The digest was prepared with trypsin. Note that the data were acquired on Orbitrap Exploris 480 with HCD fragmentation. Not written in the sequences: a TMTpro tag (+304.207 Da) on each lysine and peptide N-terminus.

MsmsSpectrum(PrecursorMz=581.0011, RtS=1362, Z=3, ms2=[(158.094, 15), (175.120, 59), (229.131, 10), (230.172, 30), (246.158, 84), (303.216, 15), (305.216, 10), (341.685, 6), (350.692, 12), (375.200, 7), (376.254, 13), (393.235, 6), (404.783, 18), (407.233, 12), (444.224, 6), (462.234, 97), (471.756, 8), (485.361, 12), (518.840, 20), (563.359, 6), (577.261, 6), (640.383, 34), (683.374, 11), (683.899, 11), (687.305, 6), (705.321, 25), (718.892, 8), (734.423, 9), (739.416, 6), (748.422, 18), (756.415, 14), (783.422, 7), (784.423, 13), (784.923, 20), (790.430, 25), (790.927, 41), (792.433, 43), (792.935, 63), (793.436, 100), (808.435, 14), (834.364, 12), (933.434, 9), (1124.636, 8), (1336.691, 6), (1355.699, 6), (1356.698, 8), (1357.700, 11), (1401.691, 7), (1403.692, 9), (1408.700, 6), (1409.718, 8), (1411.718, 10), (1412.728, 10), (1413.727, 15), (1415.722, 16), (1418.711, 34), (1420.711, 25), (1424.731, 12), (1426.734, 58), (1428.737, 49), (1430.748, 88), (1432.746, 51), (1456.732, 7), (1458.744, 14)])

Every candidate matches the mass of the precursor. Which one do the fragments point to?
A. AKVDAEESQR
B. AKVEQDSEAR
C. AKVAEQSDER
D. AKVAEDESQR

Final answer: B, AKVEQDSEAR.

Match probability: 99%
Peak labels: 462.234 [y4+] | 246.158 [y2+] | 175.120 [y1+] | 640.383 [b6++] | 705.321 [y6+] | 518.840 [b4++] | 748.422 [b8++] | 404.783 [b2++] | 158.094 [y1-NH3+] | 376.254 [b1+] | 834.364 [y7+] | 683.374 [y9++] | 683.899 [b7++] | 229.131 [y2-NH3+] | 305.216 [whole tag] | 933.434 [y8+] | 375.200 [y3+] | 687.305 [y6-H2O+] | 739.416 [b8-H2O++] | 444.224 [y4-H2O+] | 577.261 [y5+]